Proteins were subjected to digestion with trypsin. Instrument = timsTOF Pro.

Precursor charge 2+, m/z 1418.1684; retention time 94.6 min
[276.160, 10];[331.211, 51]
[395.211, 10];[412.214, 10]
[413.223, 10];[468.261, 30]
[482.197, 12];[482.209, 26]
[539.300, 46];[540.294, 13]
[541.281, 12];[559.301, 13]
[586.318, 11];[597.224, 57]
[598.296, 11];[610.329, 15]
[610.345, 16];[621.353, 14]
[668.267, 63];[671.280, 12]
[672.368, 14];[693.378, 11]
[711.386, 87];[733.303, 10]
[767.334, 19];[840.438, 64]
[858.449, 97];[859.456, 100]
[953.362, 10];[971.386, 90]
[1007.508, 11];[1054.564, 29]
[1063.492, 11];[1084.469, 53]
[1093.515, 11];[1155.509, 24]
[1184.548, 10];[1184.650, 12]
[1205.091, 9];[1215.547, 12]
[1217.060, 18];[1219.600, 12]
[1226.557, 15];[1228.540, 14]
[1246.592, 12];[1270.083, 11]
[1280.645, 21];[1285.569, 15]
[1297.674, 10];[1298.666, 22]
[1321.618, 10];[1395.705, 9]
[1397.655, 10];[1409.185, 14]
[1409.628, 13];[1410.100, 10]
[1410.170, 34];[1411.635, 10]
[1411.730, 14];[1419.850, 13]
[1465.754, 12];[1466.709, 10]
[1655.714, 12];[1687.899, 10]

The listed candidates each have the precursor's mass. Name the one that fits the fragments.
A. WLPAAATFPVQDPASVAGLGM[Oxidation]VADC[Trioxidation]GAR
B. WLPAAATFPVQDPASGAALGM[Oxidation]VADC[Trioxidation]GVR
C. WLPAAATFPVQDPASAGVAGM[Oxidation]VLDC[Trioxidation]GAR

The answer is B, WLPAAATFPVQDPASGAALGM[Oxidation]VADC[Trioxidation]GVR.

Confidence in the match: 85%
Matched peaks: 331.211 -> y_3, 468.261 -> b_4, 482.209 -> y_4, 539.300 -> b_5, 597.224 -> y_5, 610.329 -> b_6, 668.267 -> y_6, 693.378 -> b_7-H2O, 711.386 -> b_7, 767.334 -> y_7, 840.438 -> b_8-H2O, 858.449 -> b_8, 859.456 -> b_8 isotope, 971.386 -> y_9, 1054.564 -> b_10, 1084.469 -> y_10, 1155.509 -> y_11, 1184.548 -> y_24++, 1226.557 -> y_12, 1280.645 -> b_12-NH3, 1297.674 -> b_12, 1409.185 -> p-H2O++, 1465.754 -> b_14